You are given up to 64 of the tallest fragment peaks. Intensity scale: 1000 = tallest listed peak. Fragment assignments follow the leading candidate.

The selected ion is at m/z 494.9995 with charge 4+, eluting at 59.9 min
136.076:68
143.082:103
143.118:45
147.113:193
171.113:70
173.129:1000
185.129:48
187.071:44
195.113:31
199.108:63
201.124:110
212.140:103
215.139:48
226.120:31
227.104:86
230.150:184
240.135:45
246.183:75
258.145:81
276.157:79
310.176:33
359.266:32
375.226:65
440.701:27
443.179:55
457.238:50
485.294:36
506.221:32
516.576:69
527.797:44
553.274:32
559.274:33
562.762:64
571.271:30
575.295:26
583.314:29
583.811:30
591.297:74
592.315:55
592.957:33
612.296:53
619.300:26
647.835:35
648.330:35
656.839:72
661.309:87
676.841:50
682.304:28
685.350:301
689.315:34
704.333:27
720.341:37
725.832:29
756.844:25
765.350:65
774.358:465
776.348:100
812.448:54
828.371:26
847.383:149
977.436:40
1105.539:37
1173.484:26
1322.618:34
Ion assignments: {"147.11": "y1+ +K", "276.16": "y2+ +E", "375.23": "y3+ +V", "591.30": "y5+ +SE", "720.34": "y6+ +E", "977.44": "y8+ +EQ", "1105.54": "y9+ +K", "553.27": "y9++", "661.31": "y11++ +TD", "725.83": "y12++ +E", "774.36": "y13++ +P", "516.58": "y13+++", "559.27": "y14+++ +K", "592.96": "y15+++ +T", "201.12": "b2+ +SL", "258.15": "y2-H2O+", "765.35": "y13-H2O++", "173.13": "a2+", "199.11": "PE-CO internal", "212.14": "TK-H2O internal", "215.14": "LT internal", "227.10": "PE internal", "230.15": "TK internal", "443.18": "PETD internal", "571.27": "PETDK internal"}
Proposed peptides:
#1 SLTKPETDKEQESEVEK (very strong)
PTMs: none
Calculated mass: 1975.9586 Da
Precursor mass error: +5.2 ppm
Taxon: Mus musculus
Neutral mass: 1975.969 Da
Residues whose order the peaks leave open: S1-L2, T7-D8, E10-Q11, S13-E14

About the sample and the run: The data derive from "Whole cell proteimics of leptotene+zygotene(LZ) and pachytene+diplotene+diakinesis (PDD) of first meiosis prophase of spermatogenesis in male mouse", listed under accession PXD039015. Sample organism: Mus musculus. Proteolysis was carried out with trypsin. Setup: Q Exactive Plus, HCD.